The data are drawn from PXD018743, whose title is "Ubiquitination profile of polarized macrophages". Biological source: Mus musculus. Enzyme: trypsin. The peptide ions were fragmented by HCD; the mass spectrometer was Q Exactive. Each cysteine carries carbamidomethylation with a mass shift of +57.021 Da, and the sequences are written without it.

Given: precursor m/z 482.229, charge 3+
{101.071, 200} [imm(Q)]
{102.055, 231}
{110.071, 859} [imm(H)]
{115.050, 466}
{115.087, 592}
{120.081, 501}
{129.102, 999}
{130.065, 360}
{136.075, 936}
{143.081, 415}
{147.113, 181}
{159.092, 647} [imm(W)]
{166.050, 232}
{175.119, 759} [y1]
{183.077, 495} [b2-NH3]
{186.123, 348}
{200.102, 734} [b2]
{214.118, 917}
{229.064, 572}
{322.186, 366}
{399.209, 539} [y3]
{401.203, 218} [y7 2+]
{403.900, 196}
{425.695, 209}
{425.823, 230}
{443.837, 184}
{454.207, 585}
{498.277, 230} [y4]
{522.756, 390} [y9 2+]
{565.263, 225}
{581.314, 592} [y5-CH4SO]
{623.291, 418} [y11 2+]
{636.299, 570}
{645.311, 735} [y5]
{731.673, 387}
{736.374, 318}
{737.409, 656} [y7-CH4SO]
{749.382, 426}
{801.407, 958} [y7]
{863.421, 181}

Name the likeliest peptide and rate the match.
AQSNGWGVM(+15.99)VSHR [99%]

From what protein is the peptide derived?
Alpha-enolase (Eno1, P17182), residues 360 to 372 (not unique: other genes encoding it, 1).

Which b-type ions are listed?
b2.

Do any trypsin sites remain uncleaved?
Zero missed sites.

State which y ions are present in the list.
y1, y3, y4, y5, y7, y9 and y11.